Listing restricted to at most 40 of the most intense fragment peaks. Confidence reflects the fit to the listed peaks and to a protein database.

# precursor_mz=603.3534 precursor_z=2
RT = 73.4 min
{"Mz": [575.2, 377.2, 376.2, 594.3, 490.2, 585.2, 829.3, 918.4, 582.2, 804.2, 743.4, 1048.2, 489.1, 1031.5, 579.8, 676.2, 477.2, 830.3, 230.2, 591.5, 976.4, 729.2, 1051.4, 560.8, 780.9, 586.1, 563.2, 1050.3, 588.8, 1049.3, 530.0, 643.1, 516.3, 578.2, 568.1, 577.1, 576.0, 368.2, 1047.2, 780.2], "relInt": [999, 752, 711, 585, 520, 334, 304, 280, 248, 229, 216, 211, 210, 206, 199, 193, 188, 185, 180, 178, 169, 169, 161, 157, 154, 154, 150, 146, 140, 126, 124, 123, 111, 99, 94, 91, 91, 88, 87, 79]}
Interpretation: [TMT6plex]-FWLQNLR, very high, 99%
Modifications: a TMT 6/10/11-plex tag on the N-terminus | Error: +0.2 ppm | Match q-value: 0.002 | Observed mass: 1204.692 Da
Matched peaks: 377.2 (b1); 530.0 (y4); 563.2 (b2); 594.3 (precursor-H2O 2+); 643.1 (y5); 676.2 (b3); 804.2 (b4); 829.3 (y6); 830.3 (y6 13C); 918.4 (b5); 1031.5 (b6)

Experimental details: Species: Mus musculus. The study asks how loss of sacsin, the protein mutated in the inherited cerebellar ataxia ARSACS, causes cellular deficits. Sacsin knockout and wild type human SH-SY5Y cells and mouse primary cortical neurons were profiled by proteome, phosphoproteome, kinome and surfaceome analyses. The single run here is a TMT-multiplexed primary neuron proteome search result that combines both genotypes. The protease here was trypsin. Fragmentation used: CID. Low-resolution MS/MS; allow 0.5 m/z on fragment masses.